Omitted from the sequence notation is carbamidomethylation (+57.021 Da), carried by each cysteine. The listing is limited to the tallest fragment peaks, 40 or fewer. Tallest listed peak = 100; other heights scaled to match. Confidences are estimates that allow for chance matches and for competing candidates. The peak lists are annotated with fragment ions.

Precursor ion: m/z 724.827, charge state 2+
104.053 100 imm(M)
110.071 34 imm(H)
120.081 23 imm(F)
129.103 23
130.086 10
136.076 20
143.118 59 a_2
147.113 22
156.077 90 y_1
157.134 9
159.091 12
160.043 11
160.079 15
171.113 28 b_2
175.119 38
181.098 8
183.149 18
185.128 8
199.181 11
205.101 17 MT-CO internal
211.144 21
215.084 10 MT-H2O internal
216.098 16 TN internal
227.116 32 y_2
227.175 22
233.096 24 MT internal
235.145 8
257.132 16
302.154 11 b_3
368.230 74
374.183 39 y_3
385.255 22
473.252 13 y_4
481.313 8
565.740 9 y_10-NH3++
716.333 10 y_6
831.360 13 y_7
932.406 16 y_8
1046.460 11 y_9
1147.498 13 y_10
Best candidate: GLMTNTDNEVFAH (near certain, 99%)
Mods: none
Calculated mass: 1447.6402 Da
Bond coverage: 10 of 12
Termini: one end was not made by the enzyme
Order not fixed by the main ion series: G1-L2, N8-E9

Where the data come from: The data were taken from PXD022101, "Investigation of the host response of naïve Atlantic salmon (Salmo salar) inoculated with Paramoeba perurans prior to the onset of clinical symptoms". Organism: Salmo salar. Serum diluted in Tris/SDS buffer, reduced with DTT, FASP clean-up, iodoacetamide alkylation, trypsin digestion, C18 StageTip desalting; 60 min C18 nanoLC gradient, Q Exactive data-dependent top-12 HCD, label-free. Sample details: material: blood serum. Proteolytic enzyme: trypsin. Recorded with HCD fragmentation (instrument: Q Exactive).